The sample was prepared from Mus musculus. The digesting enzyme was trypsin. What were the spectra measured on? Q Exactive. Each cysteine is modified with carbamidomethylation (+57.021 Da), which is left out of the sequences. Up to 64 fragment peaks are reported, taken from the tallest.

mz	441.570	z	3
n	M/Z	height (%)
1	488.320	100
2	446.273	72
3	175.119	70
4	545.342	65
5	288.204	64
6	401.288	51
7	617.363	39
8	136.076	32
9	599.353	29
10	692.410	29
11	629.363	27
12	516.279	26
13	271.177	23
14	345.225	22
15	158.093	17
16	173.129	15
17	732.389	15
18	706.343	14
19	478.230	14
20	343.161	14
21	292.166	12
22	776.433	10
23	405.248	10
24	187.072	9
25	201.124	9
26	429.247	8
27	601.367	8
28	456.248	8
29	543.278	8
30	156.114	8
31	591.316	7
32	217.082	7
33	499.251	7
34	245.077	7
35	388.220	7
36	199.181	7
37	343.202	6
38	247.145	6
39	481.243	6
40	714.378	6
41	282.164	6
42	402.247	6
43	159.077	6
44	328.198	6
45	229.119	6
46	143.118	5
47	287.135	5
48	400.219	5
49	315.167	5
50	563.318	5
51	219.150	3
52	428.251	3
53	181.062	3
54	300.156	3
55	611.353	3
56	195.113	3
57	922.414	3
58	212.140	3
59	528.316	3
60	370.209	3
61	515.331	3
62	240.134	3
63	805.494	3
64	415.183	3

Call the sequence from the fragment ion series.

With m/z 441.570 and charge 3+, the precursor has a neutral mass of 1321.688 Da.

y ladder from the C-terminus, baseline water + proton = 19.018:
y1 175.119: +156.101 = R
y2 288.204: +113.085 = L/I
y3 401.288: +113.084 = L/I
y4 488.320: +87.032 = S
y5 617.363: +129.043 = E
y6 732.389: +115.026 = D
Subtract the last y ion from the whole peptide (MH+): 590.31 = a gap that this step does not resolve

The b series is read from the N-terminus and starts from a proton (1.007):
b2 292.166: +291.159 = a mass that would fit K + Y
b ion 478.230: +186.064 = a mass that would fit W, or A + D, or E + G
b ion 591.316: +113.086 = L/I
b ion 706.343: +115.027 = D
b ion 922.414: +216.071 = a mass that would fit D + T, or E + S
Gap between the last b ion and the whole peptide (MH+, less water): 382.27 = a gap that this step does not resolve

So far the sequence reads [291.159][186.064]LDESLLR, with masses in place of the unread parts. Leu and Ile weigh the same, so both are written L.

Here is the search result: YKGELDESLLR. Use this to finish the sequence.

- YK: calculated 291.158, observed 291.159
- GE: calculated 186.064, observed 186.064
Calculated mass 1321.688 Da; observed 1321.688 Da.

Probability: 99%
What each peak is:
488.320	y4
175.119	y1
288.204	y2
401.288	y3
617.363	y5
136.076	immonium Y
599.353	y5-H2O
271.177	y2-NH3
158.093	y1-NH3
173.129	internal SL-CO
732.389	y6
706.343	b6
478.230	b4
292.166	b2
187.072	internal GE
201.124	internal SL
591.316	b5
217.082	internal ES
245.077	internal DE
714.378	y6-H2O
159.077	internal GE-CO
229.119	internal LD
315.167	internal KGE
563.318	a5
428.251	internal KGEL
300.156	internal GEL
922.414	b8
415.183	internal GELD
Probable co-eluting peptide: KTSAQLFVTGIR, 3+, precursor 440.93. Ions: y3 345.225, b4 388.220, y4 446.273, b5 516.279, y5 545.342, b6 629.363, y6 692.410, b7 776.433, y7 805.494